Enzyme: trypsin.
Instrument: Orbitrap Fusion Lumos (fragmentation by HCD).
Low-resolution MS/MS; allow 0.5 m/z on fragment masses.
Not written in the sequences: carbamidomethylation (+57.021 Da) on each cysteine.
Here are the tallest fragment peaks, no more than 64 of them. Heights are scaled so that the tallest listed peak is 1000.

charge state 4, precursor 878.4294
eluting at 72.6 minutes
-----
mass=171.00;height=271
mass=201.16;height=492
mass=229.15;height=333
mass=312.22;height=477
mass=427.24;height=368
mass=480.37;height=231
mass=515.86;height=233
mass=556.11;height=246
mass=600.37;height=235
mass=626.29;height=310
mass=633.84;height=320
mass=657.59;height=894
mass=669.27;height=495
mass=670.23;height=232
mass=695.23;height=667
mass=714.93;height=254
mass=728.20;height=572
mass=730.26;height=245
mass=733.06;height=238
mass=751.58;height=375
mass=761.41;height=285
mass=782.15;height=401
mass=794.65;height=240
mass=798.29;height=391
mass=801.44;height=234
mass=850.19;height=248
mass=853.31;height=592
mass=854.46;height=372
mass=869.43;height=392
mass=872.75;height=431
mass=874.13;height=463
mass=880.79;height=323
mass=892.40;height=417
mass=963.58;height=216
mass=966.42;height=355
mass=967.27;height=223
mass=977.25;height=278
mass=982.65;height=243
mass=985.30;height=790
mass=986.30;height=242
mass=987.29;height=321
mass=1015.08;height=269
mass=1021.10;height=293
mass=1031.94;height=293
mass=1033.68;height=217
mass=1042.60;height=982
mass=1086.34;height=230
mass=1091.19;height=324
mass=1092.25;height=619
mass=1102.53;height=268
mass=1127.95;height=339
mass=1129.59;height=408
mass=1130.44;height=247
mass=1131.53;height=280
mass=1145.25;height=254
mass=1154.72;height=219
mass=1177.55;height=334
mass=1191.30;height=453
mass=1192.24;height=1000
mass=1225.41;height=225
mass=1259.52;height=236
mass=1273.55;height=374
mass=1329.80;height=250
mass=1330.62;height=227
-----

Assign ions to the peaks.
y2 312.22
y3 427.24
b9++ 480.37
b10++ 515.86
y4 556.11
b18+++ 633.84
b19+++ 657.59
y5 669.27
y5 M+1 670.23
b13++ or b20+++ 695.23
y12++ 714.93
b21+++ 728.20
y6 782.15
b23+++ 794.65
y7 853.31
y7 M+1 854.46
parent-H2O++++ 874.13
y8 966.42
y8 M+1 967.27
b19++ 985.30
y28+++ 1021.10
y9 1129.59
y9 M+1 1130.44
b23++ 1191.30
b24++ 1273.55
b25++ or y11 1329.80

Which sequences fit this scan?
HAELGNHAEAAQCMVHAAALVAEYLALLEDHR
Probability correct: 99%
Next best: none

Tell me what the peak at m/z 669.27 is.
Ion y5 is the peak at m/z 669.27: the last 5 residues (LEDHR), charge 1+.

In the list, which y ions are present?
y2, y3, y4, y5, y6, y7, y8, y9, y12 and y28.

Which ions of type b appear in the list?
b9, b10, b18, b19, b21, b23 and b24.

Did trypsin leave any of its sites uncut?
Missed cleavages: none.